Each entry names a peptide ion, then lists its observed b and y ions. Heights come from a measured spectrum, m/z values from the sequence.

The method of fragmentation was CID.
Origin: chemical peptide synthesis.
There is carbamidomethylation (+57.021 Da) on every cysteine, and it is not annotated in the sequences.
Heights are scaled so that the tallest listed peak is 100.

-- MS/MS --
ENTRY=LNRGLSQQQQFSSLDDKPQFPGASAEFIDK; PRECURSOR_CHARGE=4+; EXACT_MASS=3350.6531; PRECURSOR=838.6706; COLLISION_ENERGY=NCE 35
• 262.140, 1 = y2+
• 384.235, 2 = b3+
• 385.219, 3 = b7++
• 441.257, 3 = b4+
• 449.249, 5 = b8++
• 469.235, 1 = y9++
• 512.268, 4 = y14+++
• 513.278, 8 = b9++
• 517.761, 44 = y10++
• 522.292, 6 = y4+
• 554.341, 12 = b5+
• 577.307, 23 = b10++
• 588.953, 1 = y16+++
• 591.295, 6 = y11++
• 626.648, 2 = y17+++
• 641.373, 10 = b6+
• 651.335, 28 = y5+
• 655.325, 1 = y12++
• 681.680, 2 = b18+++
• 684.669, 2 = y19+++
• 694.357, 10 = b12++
• 703.851, 9 = y13++
• 722.372, 5 = y6+
• 724.366, 4 = b19+++
• 733.692, 4 = y20+++
• 737.873, 9 = b13++
• 767.899, 17 = y14++
• 769.432, 15 = b7+
• 773.389, 18 = b20+++
• 776.378, 8 = y21+++
• 794.416, 11 = b14++
• 805.740, 12 = b21+++
• 809.404, 8 = y7+
• 819.064, 8 = y22+++
• 825.412, 15 = y15++
• 851.929, 2 = b15++
• 861.750, 3 = y23+++
• 877.437, 2 = b24+++
• 880.441, 5 = y8+
• 882.926, 42 = y16++
• 897.490, 8 = b8+
• 904.436, 4 = y24+++
• 909.442, 6 = b16++
• 933.447, 7 = y25+++
• 937.463, 8 = y9+
• 939.468, 17 = y17++
• 944.130, 3 = b26+++
• 971.142, 1 = y26+++
• 973.490, 6 = b17++
• 982.984, 48 = y18++
• 990.149, 4 = y27+++
• 993.153, 2 = b27+++
• 1022.016, 1 = b18++
• 1025.549, 9 = b9+
• 1026.500, 100 = y19++
• 1030.848, 2 = b28+++
• 1034.515, 33 = y10+
• 1069.190, 1 = b29+++
• 1086.046, 7 = b19++
• 1100.034, 73 = y20++
• 1153.607, 4 = b10+
• 1159.580, 48 = b20++
• 1164.063, 21 = y21++
• 1181.584, 4 = y11+
• 1208.106, 2 = b21++
• 1228.092, 4 = y22++
• 1272.135, 1 = b23++
• 1292.122, 2 = y23++
• 1300.676, 1 = b11+
• 1387.708, 2 = b12+
• 1406.695, 3 = y13+

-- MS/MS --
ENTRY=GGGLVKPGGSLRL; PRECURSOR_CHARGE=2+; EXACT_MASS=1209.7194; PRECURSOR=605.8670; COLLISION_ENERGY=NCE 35
• 285.156, 13 = b4+
• 350.211, 2 = y7++
• 384.224, 13 = b5+
• 405.727, 2 = b10++
• 414.259, 9 = y8++
• 463.793, 2 = y9++
• 488.319, 1 = y4+
• 512.319, 1 = b6+
• 520.335, 1 = y10++
• 540.320, 7 = b12++
• 545.341, 1 = y5+
• 548.846, 21 = y11++
• 577.356, 4 = y12++
• 699.415, 100 = y7+
• 810.447, 2 = b10+
• 827.510, 23 = y8+
• 926.578, 8 = y9+

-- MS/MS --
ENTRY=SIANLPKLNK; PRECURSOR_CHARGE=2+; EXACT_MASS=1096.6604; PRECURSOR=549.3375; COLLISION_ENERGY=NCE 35
• 201.123, 16 = b2+
• 261.156, 10 = y2+
• 272.160, 7 = b3+
• 300.197, 3 = y5++
• 356.739, 5 = y6++
• 362.721, 3 = b7++
• 374.240, 12 = y3+
• 386.203, 19 = b4+
• 413.761, 12 = y7++
• 419.263, 7 = b8++
• 449.279, 100 = y8++
• 476.285, 10 = b9++
• 499.287, 26 = b5+
• 502.335, 5 = y4+
• 505.821, 28 = y9++
• 596.340, 2 = b6+
• 599.388, 72 = y5+
• 712.472, 76 = y6+
• 724.435, 2 = b7+
• 826.515, 24 = y7+
• 837.519, 12 = b8+
• 897.552, 40 = y8+
• 951.562, 19 = b9+

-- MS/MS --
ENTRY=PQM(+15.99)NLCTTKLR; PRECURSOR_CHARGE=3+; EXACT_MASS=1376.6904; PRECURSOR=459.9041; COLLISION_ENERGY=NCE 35
• 175.119, 8 = y1+
• 226.119, 21 = b2+
• 259.176, 8 = y4++
• 288.203, 13 = y2+
• 309.700, 13 = y5++
• 373.154, 8 = b3+
• 389.716, 10 = y6++
• 416.298, 21 = y3+
• 446.258, 13 = y7++
• 487.197, 26 = b4+
• 503.279, 15 = y8++
• 517.346, 26 = y4+
• 545.755, 8 = b9++
• 576.797, 100 = y9++
• 600.281, 31 = b5+
• 602.297, 8 = b10++
• 618.393, 46 = y5+
• 640.826, 41 = y10++
• 760.312, 3 = b6+
• 778.424, 13 = y6+

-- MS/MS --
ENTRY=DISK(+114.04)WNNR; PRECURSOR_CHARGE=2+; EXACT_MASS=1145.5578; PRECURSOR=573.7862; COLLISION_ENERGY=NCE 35
• 175.119, 2 = y1+
• 229.118, 7 = b2+
• 289.162, 7 = y2+
• 295.146, 8 = y4++
• 316.150, 3 = b3+
• 403.205, 25 = y3+
• 416.215, 8 = y5++
• 459.731, 100 = y6++
• 516.273, 50 = y7++
• 558.288, 12 = b4+
• 589.284, 47 = y4+
• 744.367, 10 = b5+
• 831.422, 9 = y5+
• 858.410, 3 = b6+
• 918.454, 22 = y6+
• 972.453, 3 = b7+

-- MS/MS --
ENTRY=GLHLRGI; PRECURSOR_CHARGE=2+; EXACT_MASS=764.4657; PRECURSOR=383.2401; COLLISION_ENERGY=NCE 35
• 171.113, 2 = b2+
• 289.182, 5 = b5++
• 298.187, 100 = y5++
• 308.172, 12 = b3+
• 317.693, 2 = b6++
• 345.224, 7 = y3+
• 354.729, 3 = y6++
• 421.256, 2 = b4+
• 458.309, 29 = y4+
• 595.367, 13 = y5+
• 634.378, 1 = b6+

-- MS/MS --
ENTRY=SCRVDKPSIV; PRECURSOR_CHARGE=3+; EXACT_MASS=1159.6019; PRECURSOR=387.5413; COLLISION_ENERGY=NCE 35
• 118.086, 5 = y1+
• 248.070, 1 = b2+
• 309.637, 2 = b5++
• 373.684, 1 = b6++
• 379.226, 8 = y7++
• 404.171, 2 = b3+
• 457.277, 4 = y8++
• 465.727, 2 = b8++
• 503.239, 3 = b4+
• 522.269, 100 = b9++
• 537.292, 4 = y9++
• 618.266, 6 = b5+
• 658.377, 3 = y6+

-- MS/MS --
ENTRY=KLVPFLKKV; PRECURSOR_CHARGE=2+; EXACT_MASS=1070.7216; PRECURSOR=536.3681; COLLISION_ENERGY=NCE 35
• 242.186, 9 = b2+
• 246.181, 16 = y2+
• 341.255, 32 = b3+
• 366.244, 6 = y6++
• 374.276, 6 = y3+
• 413.781, 2 = b7++
• 415.779, 4 = y7++
• 438.307, 1 = b4+
• 472.321, 6 = y8++
• 477.829, 98 = b8++
• 487.360, 39 = y4+
• 585.376, 5 = b5+
• 634.429, 2 = y5+
• 698.460, 12 = b6+
• 731.481, 100 = y6+
• 826.555, 43 = b7+
• 830.550, 31 = y7+
• 943.634, 23 = y8+
• 954.650, 2 = b8+

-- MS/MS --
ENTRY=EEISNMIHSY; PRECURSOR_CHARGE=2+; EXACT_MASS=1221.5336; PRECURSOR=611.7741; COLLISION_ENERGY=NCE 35
• 182.081, 2 = y1+
• 259.092, 14 = b2+
• 269.113, 16 = y2+
• 372.177, 6 = b3+
• 382.673, 1 = y6++
• 406.172, 93 = y3+
• 426.189, 3 = y7++
• 459.209, 2 = b4+
• 482.731, 41 = y8++
• 519.256, 71 = y4+
• 521.237, 7 = b9++
• 573.251, 3 = b5+
• 650.297, 75 = y5+
• 704.292, 6 = b6+
• 764.340, 44 = y6+
• 817.376, 10 = b7+
• 851.372, 100 = y7+
• 954.435, 3 = b8+
• 964.456, 30 = y8+
• 1041.467, 2 = b9+